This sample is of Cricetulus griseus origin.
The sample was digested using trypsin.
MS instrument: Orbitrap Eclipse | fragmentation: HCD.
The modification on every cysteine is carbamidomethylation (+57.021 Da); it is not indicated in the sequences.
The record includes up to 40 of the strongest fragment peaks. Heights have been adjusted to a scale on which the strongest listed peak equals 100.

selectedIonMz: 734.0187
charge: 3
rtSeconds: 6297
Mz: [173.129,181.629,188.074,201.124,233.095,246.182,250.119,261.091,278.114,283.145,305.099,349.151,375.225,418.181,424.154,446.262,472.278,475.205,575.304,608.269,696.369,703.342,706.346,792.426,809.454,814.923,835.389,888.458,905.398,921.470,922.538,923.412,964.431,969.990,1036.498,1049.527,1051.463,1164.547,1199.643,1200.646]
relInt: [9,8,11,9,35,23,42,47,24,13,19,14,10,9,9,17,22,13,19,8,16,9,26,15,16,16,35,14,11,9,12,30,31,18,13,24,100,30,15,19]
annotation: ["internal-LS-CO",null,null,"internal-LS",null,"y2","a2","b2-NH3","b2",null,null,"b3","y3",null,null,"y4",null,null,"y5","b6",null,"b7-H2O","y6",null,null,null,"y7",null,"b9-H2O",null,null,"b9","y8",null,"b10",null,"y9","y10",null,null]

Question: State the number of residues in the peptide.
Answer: 20 residues in total.

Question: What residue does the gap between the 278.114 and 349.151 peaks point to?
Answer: That is a gap of 71.037, so it matches alanine (A) (residue mass 71.037).

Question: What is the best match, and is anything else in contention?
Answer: {"NYASATLSDLLSEEMEAEVK": "secure"}

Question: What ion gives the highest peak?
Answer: It is y9 at m/z 1051.463: the last 9 residues (SEEMEAEVK), charge 1+.

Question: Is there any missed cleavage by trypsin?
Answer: No missed sites.

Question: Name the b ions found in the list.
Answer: b2, b3, b6, b9 and b10.

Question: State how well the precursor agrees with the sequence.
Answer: Theoretical m/z 734.0157; mass error +4.1 ppm.